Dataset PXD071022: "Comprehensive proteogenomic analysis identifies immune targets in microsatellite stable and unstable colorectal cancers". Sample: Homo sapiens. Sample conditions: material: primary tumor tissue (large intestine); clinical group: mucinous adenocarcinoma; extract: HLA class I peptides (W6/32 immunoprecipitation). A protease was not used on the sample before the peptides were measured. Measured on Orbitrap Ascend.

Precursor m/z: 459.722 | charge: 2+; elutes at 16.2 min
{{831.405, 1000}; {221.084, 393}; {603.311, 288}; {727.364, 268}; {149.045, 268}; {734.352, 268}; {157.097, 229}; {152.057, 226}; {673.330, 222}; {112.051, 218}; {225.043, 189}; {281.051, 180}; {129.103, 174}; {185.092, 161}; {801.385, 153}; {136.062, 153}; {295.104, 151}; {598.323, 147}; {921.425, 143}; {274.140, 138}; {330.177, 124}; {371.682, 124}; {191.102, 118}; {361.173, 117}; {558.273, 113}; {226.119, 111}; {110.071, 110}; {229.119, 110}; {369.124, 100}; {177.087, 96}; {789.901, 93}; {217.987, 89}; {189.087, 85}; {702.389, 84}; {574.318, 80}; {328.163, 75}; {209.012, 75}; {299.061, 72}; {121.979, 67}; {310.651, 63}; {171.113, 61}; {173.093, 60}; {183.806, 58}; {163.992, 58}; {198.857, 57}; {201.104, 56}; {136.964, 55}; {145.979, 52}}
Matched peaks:
- y2 +SA, 177.087
- y3 +P, 274.140
- y4 +S, 361.173
- y6 +NK, 603.311
- y7 +M, 734.352
- y8 +P, 831.405
- b2 +SP, 185.092
- b5 +MNK, 558.273
- b7^2 +SP, 371.682
- a2, 157.097
- int(NKS), 330.177
Likeliest peptide: SPMNKSPSA - 99%
Mods: none; Chemical formula: C37H63N11O14S; Precursor neutral mass: 917.429 Da